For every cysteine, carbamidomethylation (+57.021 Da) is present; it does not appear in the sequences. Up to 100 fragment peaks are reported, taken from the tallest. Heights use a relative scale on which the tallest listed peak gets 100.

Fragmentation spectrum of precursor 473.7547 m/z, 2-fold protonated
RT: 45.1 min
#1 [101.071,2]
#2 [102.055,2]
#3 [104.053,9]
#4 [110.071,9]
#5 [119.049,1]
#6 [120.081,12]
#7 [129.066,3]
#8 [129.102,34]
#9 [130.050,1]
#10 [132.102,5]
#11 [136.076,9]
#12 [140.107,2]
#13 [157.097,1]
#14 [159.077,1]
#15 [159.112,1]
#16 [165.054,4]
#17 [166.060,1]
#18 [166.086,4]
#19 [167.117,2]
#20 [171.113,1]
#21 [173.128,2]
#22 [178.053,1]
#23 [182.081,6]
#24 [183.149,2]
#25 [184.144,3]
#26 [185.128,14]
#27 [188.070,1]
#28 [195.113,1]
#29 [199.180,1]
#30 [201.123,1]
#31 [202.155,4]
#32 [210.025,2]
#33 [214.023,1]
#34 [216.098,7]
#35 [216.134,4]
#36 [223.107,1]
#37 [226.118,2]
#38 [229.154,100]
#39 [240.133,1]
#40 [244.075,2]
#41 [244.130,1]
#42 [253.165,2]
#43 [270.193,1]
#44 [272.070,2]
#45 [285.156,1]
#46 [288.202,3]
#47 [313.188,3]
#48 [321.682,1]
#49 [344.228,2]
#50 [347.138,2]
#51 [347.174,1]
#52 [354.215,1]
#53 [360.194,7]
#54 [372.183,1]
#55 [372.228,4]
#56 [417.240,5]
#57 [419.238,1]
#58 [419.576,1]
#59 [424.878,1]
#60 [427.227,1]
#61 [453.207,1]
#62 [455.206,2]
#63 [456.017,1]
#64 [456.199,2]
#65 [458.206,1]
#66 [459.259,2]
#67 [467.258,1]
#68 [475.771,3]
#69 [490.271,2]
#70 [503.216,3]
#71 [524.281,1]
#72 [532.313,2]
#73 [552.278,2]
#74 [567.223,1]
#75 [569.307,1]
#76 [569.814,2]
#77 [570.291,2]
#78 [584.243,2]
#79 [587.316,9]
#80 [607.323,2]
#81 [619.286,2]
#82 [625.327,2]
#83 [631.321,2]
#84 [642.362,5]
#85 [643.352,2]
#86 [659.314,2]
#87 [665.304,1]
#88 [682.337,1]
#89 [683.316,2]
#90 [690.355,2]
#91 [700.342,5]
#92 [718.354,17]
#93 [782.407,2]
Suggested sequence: SKGVSQMPL, confident
Mods: none; Precursor error: -0.5 ppm; Matched intensity: 56%; Bond coverage: 6 of 8; From protein: Bifunctional purine biosynthesis protein ATIC (ATIC, P31939); Residues: 198-206
Assigned peaks: immonium Q (101.071), immonium M (104.053), int(GV-CO) (129.102), y1+ (132.102), int(GV) (157.097), int(SQ) (216.098), b2+ (216.134), int(GVS-H2O) (226.118), y2+ (229.154), int(GVS) (244.130), b6-H2O++ (285.156), a4+ (344.228), int(SQM) (347.138), b4-H2O+ (354.215), y3+ (360.194), b4+ (372.228), b5+ (459.259), b6-H2O+ (569.307), b6-NH3+ (570.291), b6+ (587.316), a7+ (690.355), b7-H2O+ (700.342), b7+ (718.354)

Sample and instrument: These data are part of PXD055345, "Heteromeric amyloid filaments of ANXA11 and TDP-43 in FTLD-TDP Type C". Sample species: Homo sapiens. Sample details: material: prefrontal cortex, sarkosyl-insoluble filament extract; clinical group: FTLD-TDP type C; extract: sarkosyl-insoluble, chymotrypsin digest; fraction: 2. Protease for the digest: chymotrypsin. Setup: Q Exactive Plus, HCD.